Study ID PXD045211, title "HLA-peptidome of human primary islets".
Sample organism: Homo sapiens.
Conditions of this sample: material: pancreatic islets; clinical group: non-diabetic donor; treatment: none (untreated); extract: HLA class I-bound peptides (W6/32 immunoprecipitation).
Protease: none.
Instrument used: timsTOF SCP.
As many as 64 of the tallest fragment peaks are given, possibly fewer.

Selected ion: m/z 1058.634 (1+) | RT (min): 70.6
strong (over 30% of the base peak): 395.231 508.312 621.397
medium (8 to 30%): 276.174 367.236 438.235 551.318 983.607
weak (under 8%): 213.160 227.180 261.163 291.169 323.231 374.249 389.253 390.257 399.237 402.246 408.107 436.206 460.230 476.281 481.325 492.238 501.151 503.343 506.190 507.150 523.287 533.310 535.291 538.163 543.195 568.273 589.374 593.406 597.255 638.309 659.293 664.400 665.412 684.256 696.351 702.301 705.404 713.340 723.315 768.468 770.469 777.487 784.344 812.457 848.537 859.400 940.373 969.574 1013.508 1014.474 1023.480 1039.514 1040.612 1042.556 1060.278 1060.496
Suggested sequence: (-17.03)-QVAILLFKSG
Assignment confidence: 0.99
Modified residues: cyclisation to pyroglutamate on the N-terminus
Molecular formula: C51H83N11O13
Stretches of unproven order: Q1-V2, K8-S9
Annotation: b(5) at 508.31, b(6) at 621.40, b(4) at 395.23, a(4) at 367.24, y(5) at 551.32, y(4) at 438.24, b(9) at 983.61, internal FK at 276.17, prec-H2O at 1040.61, y(6) at 664.40, internal LFKS at 476.28, b(7) at 768.47, y(7) at 777.49, a(6) at 593.41, internal IL at 227.18, internal LF at 261.16, y(6) isotope at 665.41, y(8) at 848.54, y(5)-H2O at 533.31, y(3) at 291.17, internal LLF at 374.25, internal LFK at 389.25